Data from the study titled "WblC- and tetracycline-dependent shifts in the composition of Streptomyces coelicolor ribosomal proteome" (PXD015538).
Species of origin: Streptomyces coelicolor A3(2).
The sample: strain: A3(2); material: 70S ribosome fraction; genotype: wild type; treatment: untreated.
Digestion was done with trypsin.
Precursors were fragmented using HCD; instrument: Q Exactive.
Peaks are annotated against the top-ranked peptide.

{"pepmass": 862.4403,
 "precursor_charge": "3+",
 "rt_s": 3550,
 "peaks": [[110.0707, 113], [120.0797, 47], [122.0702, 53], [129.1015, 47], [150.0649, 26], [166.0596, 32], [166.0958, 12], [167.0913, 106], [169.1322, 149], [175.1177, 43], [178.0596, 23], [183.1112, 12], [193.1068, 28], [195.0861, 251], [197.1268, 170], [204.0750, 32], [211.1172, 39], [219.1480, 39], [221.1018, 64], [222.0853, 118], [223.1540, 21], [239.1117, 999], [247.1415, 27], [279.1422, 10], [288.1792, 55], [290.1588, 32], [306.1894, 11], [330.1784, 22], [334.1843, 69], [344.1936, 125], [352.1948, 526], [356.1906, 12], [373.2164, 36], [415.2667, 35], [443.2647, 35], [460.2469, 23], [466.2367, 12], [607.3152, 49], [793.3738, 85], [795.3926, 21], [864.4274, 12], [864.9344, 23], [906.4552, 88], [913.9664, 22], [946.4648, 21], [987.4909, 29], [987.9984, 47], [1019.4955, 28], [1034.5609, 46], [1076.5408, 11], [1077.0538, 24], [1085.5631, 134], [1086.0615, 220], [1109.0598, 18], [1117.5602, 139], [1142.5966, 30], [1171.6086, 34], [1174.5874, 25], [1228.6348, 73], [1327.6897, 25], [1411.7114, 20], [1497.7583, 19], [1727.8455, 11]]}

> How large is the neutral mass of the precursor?
Result 2584.299 Da; calc: (m/z − 1.00728) × 3.

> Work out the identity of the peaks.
{"y1": 175.12, "y3": 373.22, "y4": 460.25, "y5": 607.32, "y7": 793.37, "y8": 906.46, "y9": 1034.56, "y10": 1171.61, "y11": 1228.63, "y12": 1327.69, "y18++": 1019.50, "y20++": 1117.56, "b2": 239.11, "b3": 352.19, "y3-NH3": 356.19, "y14-CH4SO": 1497.76, "y16-CH4SO": 1727.85, "y20-CH4SO++": 1085.56, "b2-H2O": 221.10, "b3-H2O": 334.18, "a2": 211.12, "int(GH-CO)": 167.09, "int(PV-CO)": 169.13, "int(GH)": 195.09, "int(PV)": 197.13, "int(VF-CO)": 219.15, "int(VF)": 247.14, "int(PVF)": 344.19, "int(PVFV)": 443.26, "imm H": 110.07, "imm F": 120.08, "y20-CH4SO++ isotope": 1086.06}

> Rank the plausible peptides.
* THIPVFVTESM[+15.9949]VGHKLGEFSPTR 0.99

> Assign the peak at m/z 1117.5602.
The peak at m/z 1117.5602 is assigned to y20++, which represents the last 20 residues (PVFVTESMVGHKLGEFSPTR), charge 2+.

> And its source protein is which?
Small ribosomal subunit protein uS19 (rpsS, Q9L0D6), residues 56 to 78.